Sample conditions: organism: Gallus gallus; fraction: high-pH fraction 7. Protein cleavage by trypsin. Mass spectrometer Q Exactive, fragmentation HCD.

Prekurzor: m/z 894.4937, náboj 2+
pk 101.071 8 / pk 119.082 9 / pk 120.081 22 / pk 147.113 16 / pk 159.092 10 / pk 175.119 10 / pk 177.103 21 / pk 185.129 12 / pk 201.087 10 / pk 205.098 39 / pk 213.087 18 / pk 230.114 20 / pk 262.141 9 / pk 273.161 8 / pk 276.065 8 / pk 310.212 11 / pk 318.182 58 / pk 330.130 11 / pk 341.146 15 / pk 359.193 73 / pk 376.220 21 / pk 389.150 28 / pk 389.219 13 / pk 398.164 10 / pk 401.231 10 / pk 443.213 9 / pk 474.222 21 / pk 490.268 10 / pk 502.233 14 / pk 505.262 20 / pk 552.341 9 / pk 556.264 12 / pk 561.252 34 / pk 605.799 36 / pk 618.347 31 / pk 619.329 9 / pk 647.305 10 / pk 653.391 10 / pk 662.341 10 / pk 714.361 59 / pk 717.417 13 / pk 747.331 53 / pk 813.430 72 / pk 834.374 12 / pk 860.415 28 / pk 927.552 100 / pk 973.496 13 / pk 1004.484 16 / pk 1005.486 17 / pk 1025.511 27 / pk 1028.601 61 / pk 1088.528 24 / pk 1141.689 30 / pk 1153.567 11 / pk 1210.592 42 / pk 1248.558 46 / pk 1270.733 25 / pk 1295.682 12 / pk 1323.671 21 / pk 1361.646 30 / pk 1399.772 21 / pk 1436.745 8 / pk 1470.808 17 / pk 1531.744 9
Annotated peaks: y1 +K = 147.113, y3 +TQ = 376.220, y4 +E = 505.262, y5 +L = 618.347, y6 +V = 717.417, y8 +PL = 927.552, y9 +T = 1028.601, y10 +L = 1141.689, y11 +E = 1270.733, y12 +E = 1399.772, y13 +A = 1470.808, b2 +GF = 205.098, b3 +L = 318.182, b4 +A = 389.219, b6 +EE = 647.305, y3-17 = 359.193, a2 = 177.103, internal-LA = 185.129, internal-AE = 201.087, internal-TQ = 230.114, internal-PLV = 310.212, internal-AEE = 330.130, internal-LAEE = 443.213, internal-PLVLE = 552.341, internal-PLVLET = 653.391, imm Q = 101.071, imm F = 120.081
Assignment: GFLAEELTPLVLETQK (prob. 99%)
Modified residues: none | Bond coverage: 12 of 15 | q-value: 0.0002 | Measured neutral mass: 1786.973 Da
Further peaks fit a co-eluting peptide: IMRPTDVPDQGLLC[Carbamidomethyl]DLLWSDPDK (3+, m/z 895.44): y2 = 262.141, b3 = 401.231, y4 = 474.222, y5 = 561.252, b6 = 714.361, y6 = 747.331, b7 = 813.430, y7 = 860.415, y8 = 973.496, b9 = 1025.511, y9 = 1088.528, b10 = 1153.567, b11 = 1210.592, y10 = 1248.558, b12 = 1323.671, y11 = 1361.646, y13 = 1531.744